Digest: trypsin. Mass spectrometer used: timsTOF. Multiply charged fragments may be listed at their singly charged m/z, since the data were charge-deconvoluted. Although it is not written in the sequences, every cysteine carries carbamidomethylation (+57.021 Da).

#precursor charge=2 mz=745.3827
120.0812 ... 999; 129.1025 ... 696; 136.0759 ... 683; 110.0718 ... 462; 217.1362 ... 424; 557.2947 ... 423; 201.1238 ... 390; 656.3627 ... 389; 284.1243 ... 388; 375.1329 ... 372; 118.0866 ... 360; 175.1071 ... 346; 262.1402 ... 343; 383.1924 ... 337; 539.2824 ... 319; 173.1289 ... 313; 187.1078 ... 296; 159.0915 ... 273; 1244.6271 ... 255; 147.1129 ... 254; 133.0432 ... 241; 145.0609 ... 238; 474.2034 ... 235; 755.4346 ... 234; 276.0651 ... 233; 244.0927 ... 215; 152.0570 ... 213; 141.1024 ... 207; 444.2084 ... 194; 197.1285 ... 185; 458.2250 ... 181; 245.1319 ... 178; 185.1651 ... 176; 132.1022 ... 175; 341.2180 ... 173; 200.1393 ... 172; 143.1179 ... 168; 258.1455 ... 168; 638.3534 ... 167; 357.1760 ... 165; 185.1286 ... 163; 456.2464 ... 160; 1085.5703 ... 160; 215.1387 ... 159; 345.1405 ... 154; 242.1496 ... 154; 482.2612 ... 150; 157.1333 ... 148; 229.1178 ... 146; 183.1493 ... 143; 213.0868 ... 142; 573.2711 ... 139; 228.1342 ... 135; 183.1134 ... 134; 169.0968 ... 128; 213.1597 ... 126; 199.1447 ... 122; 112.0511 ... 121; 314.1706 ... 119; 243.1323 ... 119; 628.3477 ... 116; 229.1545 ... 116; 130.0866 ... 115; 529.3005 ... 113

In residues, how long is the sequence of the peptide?
It contains 15 residues.

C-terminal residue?
Valine, written V.

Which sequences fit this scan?
1. VTDGALVVVDCVSGV - 0.99

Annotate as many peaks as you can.
y1 = 118.0866; imm. C(cam) = 133.0432; a2 = 173.1289; y2 = 175.1071; b2-H2O = 183.1134; b2 = 201.1238; internal GAL = 242.1496; internal DGA = 244.0927; y3 = 262.1402; internal VVD = 314.1706; internal GALV = 341.2180; internal TDGA = 345.1405; internal DGAL = 357.1760; internal VDC = 375.1329; b5 = 444.2084; internal VVDC = 474.2034; a6 = 529.3005; b6-H2O = 539.2824; b6 = 557.2947; b7-H2O = 638.3534; b7 = 656.3627; b8 = 755.4346

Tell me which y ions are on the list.
y1, y2 and y3.

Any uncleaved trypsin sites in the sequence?
Zero missed sites.